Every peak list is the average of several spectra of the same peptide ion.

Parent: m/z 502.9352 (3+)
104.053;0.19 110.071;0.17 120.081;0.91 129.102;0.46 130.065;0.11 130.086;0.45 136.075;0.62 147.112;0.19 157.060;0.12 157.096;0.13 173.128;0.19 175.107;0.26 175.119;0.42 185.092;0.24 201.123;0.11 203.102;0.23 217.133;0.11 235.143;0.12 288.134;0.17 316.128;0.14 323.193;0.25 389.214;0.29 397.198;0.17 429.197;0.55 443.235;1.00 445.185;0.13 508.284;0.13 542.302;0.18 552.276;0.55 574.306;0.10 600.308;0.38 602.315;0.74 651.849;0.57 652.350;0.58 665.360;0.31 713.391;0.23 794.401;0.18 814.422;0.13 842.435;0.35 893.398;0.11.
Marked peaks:
* 175.12 = y1
* 389.21 = y3
* 552.28 = y4
* 665.36 = y5
* 794.40 = y6
* 600.31 = b6
* 713.39 = b7
* 842.44 = b8
* 136.08 = immonium Y
Proposed peptide: SGREVALELYVDR
ID confidence: 0.99
Competing matches: nothing close
PTMs: none
Molecular formula: C65H107N19O22
Explained intensity: 27%
Organism: Escherichia coli
Residues whose order the peaks leave open: S1-A6, V11-D12

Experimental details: The origin of the sample is Escherichia coli. The peptide ions were fragmented by HCD.